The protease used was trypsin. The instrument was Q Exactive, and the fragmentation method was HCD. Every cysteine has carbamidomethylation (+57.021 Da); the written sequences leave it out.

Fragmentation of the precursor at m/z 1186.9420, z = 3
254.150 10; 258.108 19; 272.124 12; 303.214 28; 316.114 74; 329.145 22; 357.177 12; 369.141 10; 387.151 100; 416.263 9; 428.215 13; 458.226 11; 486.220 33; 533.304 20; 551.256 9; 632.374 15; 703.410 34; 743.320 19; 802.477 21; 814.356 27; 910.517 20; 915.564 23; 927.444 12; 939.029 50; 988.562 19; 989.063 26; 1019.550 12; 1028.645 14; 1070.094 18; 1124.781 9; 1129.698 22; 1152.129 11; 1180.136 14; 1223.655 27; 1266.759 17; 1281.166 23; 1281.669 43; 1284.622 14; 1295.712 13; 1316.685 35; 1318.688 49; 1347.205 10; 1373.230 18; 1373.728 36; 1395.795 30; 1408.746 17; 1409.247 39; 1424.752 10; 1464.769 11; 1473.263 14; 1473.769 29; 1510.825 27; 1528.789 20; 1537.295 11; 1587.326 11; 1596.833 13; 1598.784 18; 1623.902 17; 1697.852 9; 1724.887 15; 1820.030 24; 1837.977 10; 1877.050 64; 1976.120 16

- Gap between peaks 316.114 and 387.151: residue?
  Observed 71.037, residue mass 71.037, matched to alanine (A).

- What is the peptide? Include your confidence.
  - DAEAVQEALADSGYYVGPVIDEHTLLVAVTEKR [secure, 99%]

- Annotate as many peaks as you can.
  254.150: internal-VGP
258.108: internal-QE
272.124: internal-AEA
303.214: y2
316.114: b3
329.145: internal-QEA
357.177: internal-VQE
369.141: b4-18
387.151: b4
428.215: internal-EAVQ
458.226: a5
486.220: b5
533.304: y4
632.374: y5
703.410: y6
743.320: b7
802.477: y7
814.356: b8
910.517: y16^2
915.564: y8
927.444: b9
939.029: y17^2
988.562: y18^2
989.063: y18^2 isotope
1028.645: y9
1070.094: y19^2
1129.698: y10
1180.136: y21^2
1223.655: y22^2
1266.759: y11
1281.166: y23^2
1281.669: y23^2 isotope
1316.685: y24^2
1373.230: y25^2
1373.728: y25^2 isotope
1395.795: y12
1408.746: y26^2
1409.247: y26^2 isotope
1473.263: y27^2
1473.769: y27^2 isotope
1510.825: y13
1528.789: y28-17^2
1537.295: y28^2
1623.902: y14
1820.030: y16
1877.050: y17
1976.120: y18

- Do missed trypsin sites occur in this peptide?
  1 skipped, after K32.

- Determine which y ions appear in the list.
  y2, y4, y5, y6, y7, y8, y9, y10, y11, y12, y13, y14, y16, y17, y18, y19, y21, y22, y23, y24, y25, y26, y27 and y28.

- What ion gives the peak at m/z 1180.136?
  m/z 1180.136 is labelled y21^2, which refers to the last 21 residues (GYYVGPVIDEHTLLVAVTEKR), charge 2+.

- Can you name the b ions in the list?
  b3, b4, b5, b7, b8 and b9.